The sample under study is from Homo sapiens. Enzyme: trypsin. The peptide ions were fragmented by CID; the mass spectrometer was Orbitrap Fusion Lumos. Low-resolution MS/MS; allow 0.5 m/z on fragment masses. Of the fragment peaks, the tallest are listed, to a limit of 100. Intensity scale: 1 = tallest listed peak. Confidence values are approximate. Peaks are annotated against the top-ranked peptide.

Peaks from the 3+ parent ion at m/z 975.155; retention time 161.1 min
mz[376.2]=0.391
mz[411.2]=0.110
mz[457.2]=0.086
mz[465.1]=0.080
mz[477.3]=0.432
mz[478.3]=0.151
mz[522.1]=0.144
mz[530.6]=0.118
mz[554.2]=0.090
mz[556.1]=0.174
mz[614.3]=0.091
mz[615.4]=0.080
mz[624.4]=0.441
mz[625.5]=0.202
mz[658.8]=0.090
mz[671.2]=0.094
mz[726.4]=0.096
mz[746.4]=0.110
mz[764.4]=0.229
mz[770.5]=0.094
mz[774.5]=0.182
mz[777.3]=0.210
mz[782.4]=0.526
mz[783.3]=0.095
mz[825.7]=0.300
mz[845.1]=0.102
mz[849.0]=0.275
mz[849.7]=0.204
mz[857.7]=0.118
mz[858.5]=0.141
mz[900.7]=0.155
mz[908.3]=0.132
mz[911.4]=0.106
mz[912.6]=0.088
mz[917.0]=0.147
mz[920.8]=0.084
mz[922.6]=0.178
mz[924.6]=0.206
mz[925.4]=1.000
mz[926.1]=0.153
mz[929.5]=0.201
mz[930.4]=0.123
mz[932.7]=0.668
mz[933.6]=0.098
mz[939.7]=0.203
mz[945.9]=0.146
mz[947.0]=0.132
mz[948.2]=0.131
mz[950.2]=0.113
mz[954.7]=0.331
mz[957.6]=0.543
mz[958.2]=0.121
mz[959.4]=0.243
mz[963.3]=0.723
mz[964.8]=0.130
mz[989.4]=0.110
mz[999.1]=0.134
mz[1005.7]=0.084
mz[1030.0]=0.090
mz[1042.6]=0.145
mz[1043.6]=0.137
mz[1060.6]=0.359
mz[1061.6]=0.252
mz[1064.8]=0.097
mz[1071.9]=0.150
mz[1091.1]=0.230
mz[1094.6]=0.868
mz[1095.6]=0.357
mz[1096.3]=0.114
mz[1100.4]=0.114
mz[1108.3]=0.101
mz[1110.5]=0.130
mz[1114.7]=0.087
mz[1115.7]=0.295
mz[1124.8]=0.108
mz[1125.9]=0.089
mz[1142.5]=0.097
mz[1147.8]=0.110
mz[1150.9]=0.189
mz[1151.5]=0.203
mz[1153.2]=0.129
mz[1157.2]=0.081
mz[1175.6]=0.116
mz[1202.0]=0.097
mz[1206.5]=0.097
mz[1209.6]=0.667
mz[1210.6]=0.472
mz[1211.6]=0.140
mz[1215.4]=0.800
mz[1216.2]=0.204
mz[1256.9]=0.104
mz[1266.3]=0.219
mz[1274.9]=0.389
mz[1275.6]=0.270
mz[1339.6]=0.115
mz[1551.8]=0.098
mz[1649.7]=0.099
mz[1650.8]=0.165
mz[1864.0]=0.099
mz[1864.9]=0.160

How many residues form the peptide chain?
The peptide is 22 residues long.

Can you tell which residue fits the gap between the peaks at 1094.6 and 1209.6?
The observed gap, 115.0, agrees with the residue mass of aspartate (D), 115.0.

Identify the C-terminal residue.
K, that is, lysine.

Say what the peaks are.
ion	m/z
y1 +K(+229.16)	376.2
y2 +T	477.3
y3 +F	624.4
y5 +GT	782.4
y6 +M(+15.99)	929.5
y6^2	465.1
y7 +M	1060.6
b4	614.3
b6 +YF	924.6
b8 +GL	1094.6
b9 +D	1209.6
b13^2	825.7
b15 +DV	1864.0
b15^2	932.7
b18^2 +MM(+15.99)G	1100.4
b21^2 +TFT	1274.9
y8-NH3	1142.5
b18-H2O^2	1091.1
y2 isotope	478.3
y3 isotope	625.5
y5 isotope	783.3
y6 isotope	930.4
y7 isotope	1061.6
b8 isotope	1095.6
b9 isotope	1210.6

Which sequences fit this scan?
(+229.16)-GVVEYFGLDPEDVDVMM(+15.99)GTFTK(+229.16) - near certain

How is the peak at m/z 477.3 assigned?
m/z 477.3 = y2; the last 2 residues (TK), charge 1+.

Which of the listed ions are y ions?
y1, y2, y3, y5, y6 and y7.

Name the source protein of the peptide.
Serine palmitoyltransferase 2 (SPTLC2, O15270), residues 358 to 379.